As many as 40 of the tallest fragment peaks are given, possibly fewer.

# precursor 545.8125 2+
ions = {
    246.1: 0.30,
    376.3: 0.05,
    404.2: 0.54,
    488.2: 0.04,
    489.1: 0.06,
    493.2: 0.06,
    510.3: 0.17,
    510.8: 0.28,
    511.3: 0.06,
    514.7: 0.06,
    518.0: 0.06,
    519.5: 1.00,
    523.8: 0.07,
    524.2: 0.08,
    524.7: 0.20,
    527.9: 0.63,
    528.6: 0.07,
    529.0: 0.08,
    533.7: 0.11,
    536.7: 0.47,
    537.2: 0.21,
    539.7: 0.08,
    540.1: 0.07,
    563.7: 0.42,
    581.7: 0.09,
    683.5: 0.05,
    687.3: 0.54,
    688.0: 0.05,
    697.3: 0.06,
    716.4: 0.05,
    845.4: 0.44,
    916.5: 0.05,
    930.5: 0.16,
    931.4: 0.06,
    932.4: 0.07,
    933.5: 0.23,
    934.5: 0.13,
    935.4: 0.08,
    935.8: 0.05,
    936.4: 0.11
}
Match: [TMTpro]-VPAGSEAR
P(correct): 98%
Modifications: a TMTpro tag on the N-terminus
Monoisotopic mass: 1089.6103 Da
Precursor error: +0.1 ppm
Bond coverage: 5 of 7
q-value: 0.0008
Precursor neutral mass: 1089.610 Da
Residues the ladder does not order: P2-A3, G4-S5
Marked peaks: 246.1 (y2) | 376.3 (a1) | 404.2 (b1) | 519.5 (y5) | 536.7 (prec-H2O++) | 687.3 (y7) | 716.4 (b5) | 845.4 (b6) | 916.5 (b7)

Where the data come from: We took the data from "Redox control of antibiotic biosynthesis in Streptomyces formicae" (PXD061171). The sample is from Streptomyces formicae. Recorded for this sample: material: whole-cell biomass; medium: SFM agar; time: 5 days growth. Proteins were digested with trypsin. Spectra from Orbitrap Eclipse, fragmentation method CID. Fragments were measured at unit resolution, so match them within 0.5 m/z.